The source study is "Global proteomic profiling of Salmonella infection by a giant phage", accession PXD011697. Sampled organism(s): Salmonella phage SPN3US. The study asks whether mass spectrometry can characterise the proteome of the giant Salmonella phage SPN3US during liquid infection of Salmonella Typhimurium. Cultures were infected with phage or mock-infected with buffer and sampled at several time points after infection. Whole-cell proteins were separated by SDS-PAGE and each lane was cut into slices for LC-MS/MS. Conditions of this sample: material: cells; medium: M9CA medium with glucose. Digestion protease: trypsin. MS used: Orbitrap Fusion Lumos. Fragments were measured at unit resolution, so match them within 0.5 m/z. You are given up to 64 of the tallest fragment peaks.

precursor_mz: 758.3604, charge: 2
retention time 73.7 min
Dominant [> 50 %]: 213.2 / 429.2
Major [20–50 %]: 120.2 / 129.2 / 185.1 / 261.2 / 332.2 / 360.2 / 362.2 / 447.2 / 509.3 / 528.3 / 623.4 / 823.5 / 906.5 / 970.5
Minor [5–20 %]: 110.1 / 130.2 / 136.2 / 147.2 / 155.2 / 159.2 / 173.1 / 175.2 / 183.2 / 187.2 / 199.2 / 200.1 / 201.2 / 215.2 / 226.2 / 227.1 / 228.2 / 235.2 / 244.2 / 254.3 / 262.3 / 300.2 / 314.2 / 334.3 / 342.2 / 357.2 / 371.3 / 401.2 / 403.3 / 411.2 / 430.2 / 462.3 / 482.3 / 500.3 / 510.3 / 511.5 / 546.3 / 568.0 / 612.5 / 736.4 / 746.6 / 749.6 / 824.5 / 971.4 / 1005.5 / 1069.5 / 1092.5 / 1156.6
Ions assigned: {"213.2": "b2", "429.2": "b4-H2O", "970.5": "y8", "823.5": "y7", "129.2": "y1-H2O", "185.1": "a2", "360.2": "b3", "528.3": "b5-H2O", "447.2": "b4", "120.2": "imm(F)", "362.2": "y3", "261.2": "y2", "623.4": "y5", "509.3": "y4", "332.2": "a3", "147.2": "y1", "244.2": "y2-NH3", "736.4": "y6", "1156.6": "y10", "342.2": "b3-H2O", "749.6": "p-H2O^2", "430.2": "b4-H2O isotope", "1069.5": "y9", "546.3": "b5", "971.4": "y8 isotope", "824.5": "y7 isotope"}
Candidate peptides:
1. [+26.0157]-EGFSVM[+15.9949]SLNFTNK - fairly high
Modifications: an acetaldehyde adduct on the N-terminus and oxidation on M6; Monoisotopic mass: 1514.7075 Da; Share of listed intensity explained: 60%; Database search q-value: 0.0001; Precursor neutral mass: 1514.706 Da